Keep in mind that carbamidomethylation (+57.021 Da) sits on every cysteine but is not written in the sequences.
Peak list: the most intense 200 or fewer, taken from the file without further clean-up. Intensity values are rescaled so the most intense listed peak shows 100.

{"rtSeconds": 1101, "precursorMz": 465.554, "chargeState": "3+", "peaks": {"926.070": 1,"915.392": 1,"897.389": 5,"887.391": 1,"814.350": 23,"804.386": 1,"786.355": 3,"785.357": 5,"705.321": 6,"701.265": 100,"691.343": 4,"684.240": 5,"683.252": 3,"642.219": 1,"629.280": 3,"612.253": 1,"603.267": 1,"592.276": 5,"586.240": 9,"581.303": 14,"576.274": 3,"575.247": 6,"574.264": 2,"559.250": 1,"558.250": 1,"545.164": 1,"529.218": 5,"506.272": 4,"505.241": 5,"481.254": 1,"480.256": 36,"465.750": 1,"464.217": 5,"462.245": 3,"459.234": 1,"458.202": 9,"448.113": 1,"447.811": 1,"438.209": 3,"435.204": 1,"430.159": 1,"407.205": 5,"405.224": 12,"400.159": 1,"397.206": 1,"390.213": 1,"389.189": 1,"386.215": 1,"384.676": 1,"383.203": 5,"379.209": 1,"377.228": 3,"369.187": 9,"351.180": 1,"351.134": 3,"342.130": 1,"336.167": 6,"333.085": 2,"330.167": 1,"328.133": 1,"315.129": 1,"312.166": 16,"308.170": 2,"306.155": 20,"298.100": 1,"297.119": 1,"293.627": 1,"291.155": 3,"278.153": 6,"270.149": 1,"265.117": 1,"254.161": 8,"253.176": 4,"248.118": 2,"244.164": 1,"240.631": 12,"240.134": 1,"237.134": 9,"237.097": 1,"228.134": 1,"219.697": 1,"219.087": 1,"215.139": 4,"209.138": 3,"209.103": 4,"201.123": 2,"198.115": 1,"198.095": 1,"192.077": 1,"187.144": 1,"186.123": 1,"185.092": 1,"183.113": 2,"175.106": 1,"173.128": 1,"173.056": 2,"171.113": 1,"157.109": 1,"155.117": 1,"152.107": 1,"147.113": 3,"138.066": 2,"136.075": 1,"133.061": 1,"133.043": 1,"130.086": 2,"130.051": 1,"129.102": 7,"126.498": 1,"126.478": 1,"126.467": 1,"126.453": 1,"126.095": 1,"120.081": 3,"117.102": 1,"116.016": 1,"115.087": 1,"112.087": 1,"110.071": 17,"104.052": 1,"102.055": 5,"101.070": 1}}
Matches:
  RPDCGDITPAHVG (prob. 0.99)
Mods: only the fixed ones; Molecular formula: C57H91N19O20S; Theoretical neutral mass: 1393.6408 Da; Explained intensity: 71%; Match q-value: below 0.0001; Taxon: Sordaria macrospora; Stretches of unproven order: R1-P2, V12-G13
Peak labels: b6 at 701.265, y5 at 480.256, b7 at 814.350, int PAH at 306.155, immonium H at 110.071, y3 at 312.166, y6 at 581.303, int PAHV at 405.224, y5²⁺ at 240.631, b3 at 369.187, b2-NH3 at 237.134, b5 at 586.240, b8²⁺ at 458.202, b2 at 254.161, b8-H2O at 897.389, y4 at 383.203, b6-NH3 at 684.240, b4 at 529.218, int TPAH at 407.205, int AH at 209.103, int IT at 215.139, b6²⁺ at 351.134, b6-H2O at 683.252, y6²⁺ at 291.155, a7 at 786.355, int AHV at 308.170, int GD at 173.056, int DCG at 333.085, b3-H2O at 351.180, int IT-CO at 187.144, b8 at 915.392, int DCGD at 448.113, y2 at 175.106, int PDCGD at 545.164, immonium R-NH3 at 112.087, immonium C(cam) at 133.043, b6-H2O²⁺ at 342.130, int DIT at 330.167

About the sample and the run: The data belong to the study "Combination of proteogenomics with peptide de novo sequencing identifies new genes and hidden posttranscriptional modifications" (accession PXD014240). Biological source: Sordaria macrospora. Conditions of this sample: strain: R19027 (wild type); genotype: wild type; genome: PRJNA391581; material: mycelium; time: 7 days; medium: BMM liquid medium; method: trypsin digestion, pH 8. The protease here was trypsin.